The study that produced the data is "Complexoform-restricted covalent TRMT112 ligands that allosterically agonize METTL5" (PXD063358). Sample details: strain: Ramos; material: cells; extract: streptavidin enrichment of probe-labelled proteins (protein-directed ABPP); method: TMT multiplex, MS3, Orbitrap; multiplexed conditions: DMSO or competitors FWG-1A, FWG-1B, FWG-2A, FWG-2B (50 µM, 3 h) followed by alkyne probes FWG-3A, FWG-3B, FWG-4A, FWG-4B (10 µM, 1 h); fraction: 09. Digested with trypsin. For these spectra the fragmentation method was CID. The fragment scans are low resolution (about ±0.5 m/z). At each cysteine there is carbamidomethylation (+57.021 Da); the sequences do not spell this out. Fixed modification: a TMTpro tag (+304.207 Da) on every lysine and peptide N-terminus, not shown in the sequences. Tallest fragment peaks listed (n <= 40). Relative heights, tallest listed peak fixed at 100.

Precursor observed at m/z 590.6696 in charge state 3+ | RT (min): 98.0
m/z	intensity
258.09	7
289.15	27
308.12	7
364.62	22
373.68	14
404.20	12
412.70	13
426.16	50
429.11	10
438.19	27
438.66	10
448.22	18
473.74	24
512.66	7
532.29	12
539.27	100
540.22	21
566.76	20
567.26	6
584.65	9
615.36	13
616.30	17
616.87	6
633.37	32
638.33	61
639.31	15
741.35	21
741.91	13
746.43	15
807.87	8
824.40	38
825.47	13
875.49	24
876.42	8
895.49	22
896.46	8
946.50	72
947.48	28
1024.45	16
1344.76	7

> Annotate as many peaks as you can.
y3 +GGR = 289.15; y4 +H = 426.16; y5 +I = 539.27; y6 +V = 638.33; y7 +W = 824.40; y7²⁺ = 412.70; y8 +A = 895.49; y8²⁺ = 448.22; y9 +E = 1024.45; y9²⁺ = 512.66; b1 +V = 404.20; b2 +Q = 532.29; b3 +T = 633.37; b4 +L = 746.43; b4²⁺ = 373.68; b5 +E = 875.49; b5²⁺ = 438.19; b6 +A = 946.50; b6²⁺ = 473.74; b7²⁺ +W = 566.76; b9 +VI = 1344.76; b10²⁺ +H = 741.35; b3-H2O = 615.36; b8²⁺ or b3-NH3 = 616.30; precursor-H2O³⁺ = 584.65; y5 isotope = 540.22; y6 isotope = 639.31; y7 isotope = 825.47; b5 isotope = 876.42; y8 isotope = 896.46; b6 isotope = 947.48

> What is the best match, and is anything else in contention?
* VQTLEAWVIHGGR: 99%

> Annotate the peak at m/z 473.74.
m/z 473.74: b6²⁺, the first 6 residues (VQTLEA), charge 2+.